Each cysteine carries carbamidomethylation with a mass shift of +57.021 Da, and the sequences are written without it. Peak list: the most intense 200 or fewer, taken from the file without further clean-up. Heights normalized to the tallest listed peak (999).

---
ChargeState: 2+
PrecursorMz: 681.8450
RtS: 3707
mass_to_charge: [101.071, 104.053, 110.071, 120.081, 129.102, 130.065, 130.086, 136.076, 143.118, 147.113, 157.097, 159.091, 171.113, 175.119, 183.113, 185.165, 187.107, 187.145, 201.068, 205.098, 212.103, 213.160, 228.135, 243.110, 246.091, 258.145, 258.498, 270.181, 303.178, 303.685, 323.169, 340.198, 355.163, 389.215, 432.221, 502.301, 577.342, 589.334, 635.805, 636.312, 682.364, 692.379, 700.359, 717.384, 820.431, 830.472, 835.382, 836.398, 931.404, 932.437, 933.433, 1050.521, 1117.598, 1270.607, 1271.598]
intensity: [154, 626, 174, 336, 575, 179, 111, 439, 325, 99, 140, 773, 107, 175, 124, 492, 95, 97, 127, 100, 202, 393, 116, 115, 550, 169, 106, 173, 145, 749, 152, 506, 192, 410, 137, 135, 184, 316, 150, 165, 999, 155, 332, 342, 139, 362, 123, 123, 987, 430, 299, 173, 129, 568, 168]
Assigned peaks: 101.071 is imm. Q | 104.053 is imm. M | 129.102 is y_1-H2O | 130.086 is y_1-NH3 | 147.113 is y_1 | 159.091 is imm. W | 246.091 is b_2 | 258.145 is y_2-NH3 | 389.215 is y_3 | 502.301 is y_4 | 589.334 is y_5 | 700.359 is y_6-NH3 | 717.384 is y_6 | 830.472 is y_7 | 1117.598 is y_9
Assignment: MNWTIQSINQK
Conf.: firm, 99%
Competing matches: none close
Modified residues: none
Molecular formula: C59H95N17O18S
Precursor error: -0.5 ppm
Bond coverage: 7 of 10
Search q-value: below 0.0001
Species: Streptococcus mutans
Observed mass: 1361.675 Da
Order not fixed by the main ion series: M1-N2, W3-T4, N9-Q10

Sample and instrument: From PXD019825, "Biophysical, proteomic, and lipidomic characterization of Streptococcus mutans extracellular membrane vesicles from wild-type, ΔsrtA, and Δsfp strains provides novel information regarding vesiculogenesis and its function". Organism: Streptococcus mutans serotype C. Sample conditions: material: cytoplasmic membrane; medium: Terleckyj defined medium; genotype: wild type. The peptides result from digestion with trypsin. The instrument used was Q Exactive HF.